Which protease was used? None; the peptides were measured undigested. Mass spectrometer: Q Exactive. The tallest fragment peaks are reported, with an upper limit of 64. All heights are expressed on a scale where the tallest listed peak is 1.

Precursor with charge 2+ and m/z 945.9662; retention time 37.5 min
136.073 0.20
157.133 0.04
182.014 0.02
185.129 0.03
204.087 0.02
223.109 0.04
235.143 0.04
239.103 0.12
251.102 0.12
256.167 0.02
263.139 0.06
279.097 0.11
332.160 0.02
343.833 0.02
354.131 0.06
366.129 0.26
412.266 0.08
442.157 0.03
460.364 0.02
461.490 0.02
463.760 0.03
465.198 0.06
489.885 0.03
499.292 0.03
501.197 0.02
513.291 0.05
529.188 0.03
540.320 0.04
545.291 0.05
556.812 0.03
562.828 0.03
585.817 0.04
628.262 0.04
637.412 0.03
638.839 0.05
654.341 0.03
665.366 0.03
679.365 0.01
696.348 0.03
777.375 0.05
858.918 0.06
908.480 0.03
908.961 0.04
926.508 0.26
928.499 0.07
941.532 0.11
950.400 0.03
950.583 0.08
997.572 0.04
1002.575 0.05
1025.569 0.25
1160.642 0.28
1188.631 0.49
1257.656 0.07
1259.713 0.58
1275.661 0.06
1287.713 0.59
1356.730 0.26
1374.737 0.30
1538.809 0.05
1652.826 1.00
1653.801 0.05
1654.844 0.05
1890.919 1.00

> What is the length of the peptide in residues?
17 residues.

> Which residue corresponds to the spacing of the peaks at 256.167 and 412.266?
Observed 156.099, residue mass 156.101, matched to arginine (R).

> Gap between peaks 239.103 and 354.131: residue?
Gap 115.028: aspartate (D), residue mass 115.027.

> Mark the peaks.
* 136.073 = immonium Y
* 157.133 = a2
* 185.129 = b2
* 223.109 = int SY-CO
* 235.143 = int VY-CO
* 239.103 = y2
* 251.102 = int SY
* 256.167 = b3
* 263.139 = int VY
* 279.097 = int YD
* 354.131 = y3
* 366.129 = int SYD
* 412.266 = b4
* 463.760 = b9 2+
* 465.198 = int SDVY
* 513.291 = b10 2+
* 585.817 = b11-H2O 2+
* 637.412 = b6
* 679.365 = b13-NH3 2+
* 908.480 = b9-H2O
* 926.508 = b9
* 1025.569 = b10
* 1160.642 = a11
* 1188.631 = b11
* 1259.713 = a12
* 1287.713 = b12
* 1356.730 = b13-H2O
* 1374.737 = b13
* 1652.826 = b15
* 1890.919 = precursor

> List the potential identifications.
1. ALARPKSSDVYVSYDYG (confidence 0.99)